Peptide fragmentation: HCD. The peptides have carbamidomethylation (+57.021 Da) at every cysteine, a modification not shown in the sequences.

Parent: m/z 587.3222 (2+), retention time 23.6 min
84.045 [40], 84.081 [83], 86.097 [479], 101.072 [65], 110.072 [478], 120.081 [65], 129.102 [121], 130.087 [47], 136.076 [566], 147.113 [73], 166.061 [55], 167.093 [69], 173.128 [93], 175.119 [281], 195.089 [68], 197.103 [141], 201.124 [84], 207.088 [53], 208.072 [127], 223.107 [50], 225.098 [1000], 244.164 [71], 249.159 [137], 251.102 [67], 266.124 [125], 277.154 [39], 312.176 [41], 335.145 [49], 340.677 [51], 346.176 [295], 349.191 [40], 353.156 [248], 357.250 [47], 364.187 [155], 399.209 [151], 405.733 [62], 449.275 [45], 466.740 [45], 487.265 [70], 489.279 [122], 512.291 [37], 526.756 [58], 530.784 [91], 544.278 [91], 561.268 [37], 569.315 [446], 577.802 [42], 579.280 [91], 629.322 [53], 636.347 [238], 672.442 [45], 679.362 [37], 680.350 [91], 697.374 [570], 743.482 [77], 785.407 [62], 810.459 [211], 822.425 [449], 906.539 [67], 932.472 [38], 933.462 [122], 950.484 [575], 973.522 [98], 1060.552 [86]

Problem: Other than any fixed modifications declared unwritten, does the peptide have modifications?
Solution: No modifications to list.

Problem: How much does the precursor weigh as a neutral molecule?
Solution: Applying (m/z − 1.00728) × 2 yields 1172.630 Da.

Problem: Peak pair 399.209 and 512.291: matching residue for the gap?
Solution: The observed gap, 113.082, agrees with the residue mass of leucine or isoleucine (L/I), 113.084.

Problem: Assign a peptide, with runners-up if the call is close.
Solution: LSYIQGLSHR [99%]

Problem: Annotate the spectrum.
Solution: int(SH) 225.10; y6 697.37; imm Y 136.08; imm L/I 86.10; imm H 110.07; y5 569.32; b3-18 346.18; y1 175.12; y7 810.46; b3 364.19; y3 399.21; int(SH-28) 197.10; int(YI-28) 249.16; y8 973.52; a2 173.13; y9^2+ 530.78; y6-17 680.35; y9 1060.55; b2 201.12; y8^2+ 487.27; int(SY) 251.10; imm Q 101.07; y7^2+ 405.73; int(SH-18) 207.09; y6-17^2+ 340.68; int(SY-28) 223.11; y2 312.18; imm Q-17 84.05; y6^2+ 349.19; int(YI) 277.15; y4 512.29; y6-18 679.36

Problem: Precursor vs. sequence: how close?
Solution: The error is -0.3 ppm, given a calculated m/z of 587.3224.

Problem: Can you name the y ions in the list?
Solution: y1, y2, y3, y4, y5, y6, y7, y8 and y9.

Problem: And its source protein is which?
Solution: Calcium load-activated calcium channel (TMCO1, Q9UM00), residues 173 to 182.